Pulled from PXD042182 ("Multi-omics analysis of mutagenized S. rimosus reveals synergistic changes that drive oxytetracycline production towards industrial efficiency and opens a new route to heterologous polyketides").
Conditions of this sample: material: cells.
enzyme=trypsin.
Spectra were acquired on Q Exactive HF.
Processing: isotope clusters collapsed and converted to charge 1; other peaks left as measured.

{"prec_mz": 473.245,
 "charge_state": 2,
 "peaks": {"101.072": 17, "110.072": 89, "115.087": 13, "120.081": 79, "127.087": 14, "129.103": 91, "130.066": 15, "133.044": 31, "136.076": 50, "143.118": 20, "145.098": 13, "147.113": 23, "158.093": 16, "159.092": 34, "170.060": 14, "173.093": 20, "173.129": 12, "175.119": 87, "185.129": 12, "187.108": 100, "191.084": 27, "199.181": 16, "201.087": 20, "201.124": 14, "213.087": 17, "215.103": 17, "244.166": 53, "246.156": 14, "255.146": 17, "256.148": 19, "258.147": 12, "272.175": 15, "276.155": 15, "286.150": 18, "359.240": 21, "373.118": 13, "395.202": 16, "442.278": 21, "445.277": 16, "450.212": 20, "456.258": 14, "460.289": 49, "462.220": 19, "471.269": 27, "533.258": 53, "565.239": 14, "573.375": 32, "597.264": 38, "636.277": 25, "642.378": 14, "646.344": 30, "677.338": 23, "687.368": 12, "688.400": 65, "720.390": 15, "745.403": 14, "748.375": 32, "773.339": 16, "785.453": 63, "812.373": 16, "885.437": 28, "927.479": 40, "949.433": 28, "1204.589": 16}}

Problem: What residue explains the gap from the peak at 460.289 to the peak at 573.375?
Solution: The gap amounts to 113.086; the matching residue is leucine or isoleucine (L/I) at residue mass 113.084.

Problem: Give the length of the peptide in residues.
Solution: Peptide length = 8 residues.

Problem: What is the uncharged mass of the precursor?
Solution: It comes to 944.475 Da, via (m/z − 1.00728) × 2.

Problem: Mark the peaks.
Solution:
| m/z | ion |
|---|---|
| 175.119 | y1 |
| 246.156 | y2 |
| 359.240 | y3 |
| 460.289 | y4 |
| 573.375 | y5 |
| 688.400 | y6 |
| 785.453 | y7 |
| 373.118 | b3 |
| 158.093 | y1-NH3 |
| 442.278 | y4-H2O |
| 133.044 | a1 |

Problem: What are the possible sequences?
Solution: {"C[+57.0215]PDITLAR": 0.99}

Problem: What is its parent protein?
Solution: dTDP-glucose 4,6-dehydratase (strE2, A0ABY3YWX4), residues 285 to 292.